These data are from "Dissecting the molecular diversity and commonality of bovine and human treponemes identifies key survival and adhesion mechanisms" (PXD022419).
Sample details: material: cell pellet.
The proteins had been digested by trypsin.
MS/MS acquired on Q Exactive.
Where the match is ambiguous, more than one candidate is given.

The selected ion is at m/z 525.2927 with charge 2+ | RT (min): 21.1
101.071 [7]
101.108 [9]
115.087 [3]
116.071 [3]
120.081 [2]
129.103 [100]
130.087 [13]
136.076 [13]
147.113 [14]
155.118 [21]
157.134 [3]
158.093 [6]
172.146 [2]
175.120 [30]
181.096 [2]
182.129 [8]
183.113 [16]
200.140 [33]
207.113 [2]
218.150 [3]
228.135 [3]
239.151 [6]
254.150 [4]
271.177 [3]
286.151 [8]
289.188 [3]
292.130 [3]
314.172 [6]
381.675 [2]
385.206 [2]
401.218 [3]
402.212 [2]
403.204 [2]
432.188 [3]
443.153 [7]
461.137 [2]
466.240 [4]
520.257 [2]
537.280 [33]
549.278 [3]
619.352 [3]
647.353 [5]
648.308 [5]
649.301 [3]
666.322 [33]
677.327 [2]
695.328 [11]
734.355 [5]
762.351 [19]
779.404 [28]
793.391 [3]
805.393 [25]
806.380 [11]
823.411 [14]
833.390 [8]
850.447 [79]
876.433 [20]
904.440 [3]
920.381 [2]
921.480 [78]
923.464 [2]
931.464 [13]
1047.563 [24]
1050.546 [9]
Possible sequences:
1. KAALEAYQR (very strong)
PTMs: none
Calculated mass: 1048.5665 Da
Matched intensity: 52%
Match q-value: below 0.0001
Observed mass: 1048.571 Da
Order not shown by the fragments: Y7-Q8
Interpreted peaks:
* 101.07 = imm(Q)
* 101.11 = a1
* 136.08 = imm(Y)
* 158.09 = y1-NH3
* 172.15 = a2
* 175.12 = y1
* 182.13 = b2-H2O
* 183.11 = b2-NH3
* 200.14 = b2
* 254.15 = b3-NH3
* 271.18 = b3
* 286.15 = y2-NH3
* 292.13 = YQ internal
* 314.17 = ALE internal
* 385.21 = AALE internal
* 466.24 = y3
* 520.26 = y4-NH3
* 537.28 = y4
* 648.31 = y5-H2O
* 649.30 = y5-NH3
* 666.32 = y5
* 779.40 = y6
* 850.45 = y7
* 921.48 = y8